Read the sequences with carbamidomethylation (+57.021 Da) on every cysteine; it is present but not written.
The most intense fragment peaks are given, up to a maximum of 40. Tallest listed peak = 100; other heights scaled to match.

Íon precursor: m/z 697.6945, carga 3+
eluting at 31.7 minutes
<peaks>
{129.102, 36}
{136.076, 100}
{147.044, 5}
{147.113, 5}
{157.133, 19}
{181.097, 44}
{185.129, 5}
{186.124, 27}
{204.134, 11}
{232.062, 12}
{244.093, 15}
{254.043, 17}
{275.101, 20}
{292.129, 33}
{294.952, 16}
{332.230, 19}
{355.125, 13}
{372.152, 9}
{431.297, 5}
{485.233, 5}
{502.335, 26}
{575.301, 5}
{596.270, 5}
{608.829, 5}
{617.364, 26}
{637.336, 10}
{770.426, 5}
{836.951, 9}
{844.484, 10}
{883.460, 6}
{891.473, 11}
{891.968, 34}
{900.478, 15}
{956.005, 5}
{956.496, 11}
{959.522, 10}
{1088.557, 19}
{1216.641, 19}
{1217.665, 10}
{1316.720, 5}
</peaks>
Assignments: 136.076 -> imm Y, 129.102 -> y1-H2O+, 891.968 -> y16-NH3++, 292.129 -> b2+, 186.124 -> int GK, 617.364 -> y6+, 502.335 -> y5+, 275.101 -> b2-NH3+, 332.230 -> y3+, 1088.557 -> y10+, 244.093 -> int QD, 900.478 -> y16++, 891.473 -> y16-H2O++, 844.484 -> y8+, 959.522 -> y9+, 372.152 -> int QQD, 431.297 -> y4+, 147.113 -> y1+, 608.829 -> y11++, 770.426 -> y14-NH3++, 485.233 -> int QDQL
Peptide call: YQQDQLVKEDNIDAVGKK 0.98
Modifications: none
Elemental formula: C90H147N25O32
Theoretical neutral mass: 2090.0644 Da
Precursor error: -1.3 ppm
Backbone bonds with an ion: 10 of 17
Protein's organism: Homo sapiens
Order taken from the database: Y1-Q2, Q3-V7, N11-I12, G16-K17

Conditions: The sample was taken from Homo sapiens. Protease: trypsin. Frag. method: HCD.